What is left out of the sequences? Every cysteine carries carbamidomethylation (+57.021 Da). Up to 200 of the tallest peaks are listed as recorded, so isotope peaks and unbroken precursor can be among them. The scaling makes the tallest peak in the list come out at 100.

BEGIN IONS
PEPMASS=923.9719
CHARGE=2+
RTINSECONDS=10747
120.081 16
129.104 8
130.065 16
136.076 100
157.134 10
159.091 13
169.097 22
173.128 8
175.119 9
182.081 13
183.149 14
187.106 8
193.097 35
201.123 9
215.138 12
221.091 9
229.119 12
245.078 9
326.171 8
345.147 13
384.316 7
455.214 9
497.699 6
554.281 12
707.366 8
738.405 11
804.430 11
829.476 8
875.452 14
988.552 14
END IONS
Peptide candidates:
1) APLDEVLHLWTGLGYY | 90%
Mods: none; Chemical formula: C89H127N19O24; Calculated mass: 1845.9301 Da; Matched intensity: 68%; Backbone bonds with an ion: 6 of 15; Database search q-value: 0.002; Source protein: Adenine DNA glycosylase (mutY, B4EUQ8); Peptide ends: one end was not made by the enzyme; Stretches of unproven order: A1-P2, L3-L7, W10-G14
Fragment ions: 136.076 = Imm-Y, 193.097 = internal GY-CO, 169.097 = b2, 988.552 = b9, 875.452 = b8, 159.091 = Imm-W, 345.147 = y2, 182.081 = y1, 554.281 = internal PLDEV, 229.119 = internal LD, 738.405 = b7, 455.214 = internal PLDE, 221.091 = internal GY, 245.078 = internal DE, 201.123 = internal LD-CO, 326.171 = internal PLD

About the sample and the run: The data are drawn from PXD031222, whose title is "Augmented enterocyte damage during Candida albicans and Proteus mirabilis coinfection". Species listed for the study: Candida albicans and Proteus mirabilis HI4320. The enzyme used for digestion was trypsin. Instrument = Q Exactive HF.